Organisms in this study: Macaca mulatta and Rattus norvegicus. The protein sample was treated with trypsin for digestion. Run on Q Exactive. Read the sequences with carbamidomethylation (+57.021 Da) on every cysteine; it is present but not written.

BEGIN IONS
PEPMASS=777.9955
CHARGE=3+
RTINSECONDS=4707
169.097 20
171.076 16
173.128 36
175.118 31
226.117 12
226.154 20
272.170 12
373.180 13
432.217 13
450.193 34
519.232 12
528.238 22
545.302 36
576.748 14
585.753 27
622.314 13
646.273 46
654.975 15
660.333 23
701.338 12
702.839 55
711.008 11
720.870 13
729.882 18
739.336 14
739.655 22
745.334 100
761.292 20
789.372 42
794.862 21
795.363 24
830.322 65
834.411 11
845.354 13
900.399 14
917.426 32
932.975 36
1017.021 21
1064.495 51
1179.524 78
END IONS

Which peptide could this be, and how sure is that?
TDRGTDDS[Phospho]PKDFQEDLQER
P(correct): 99%

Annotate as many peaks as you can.
y1+ = 175.118, PK internal = 226.154, b3+ = 373.180, y3+ = 432.217, b10-H3PO4++ = 528.238, y4+ = 545.302, b11-H3PO4++ = 585.753, b6+ = 646.273, y5+ = 660.333, y11++ = 702.839, precursor-H3PO4+++ = 745.334, b7+ = 761.292, y6+ = 789.372, y13-H3PO4++ = 794.862, y13-H3PO4++ isotope = 795.363, b8-H3PO4+ = 830.322, b15-H3PO4++ = 845.354, y7-NH3+ = 900.399, y7+ = 917.426, y8+ = 1064.495, y9+ = 1179.524

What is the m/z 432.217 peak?
The annotation at m/z 432.217 is y3+, which stands for the last 3 residues (QER), charge 1+.

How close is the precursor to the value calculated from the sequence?
Using the theoretical m/z of 777.9957, one obtains an error of -0.2 ppm.

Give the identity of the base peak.
m/z 745.334 is assigned as precursor-H3PO4+++, that is, the whole peptide after loss of phosphoric acid.

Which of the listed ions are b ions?
b3, b6 and b7.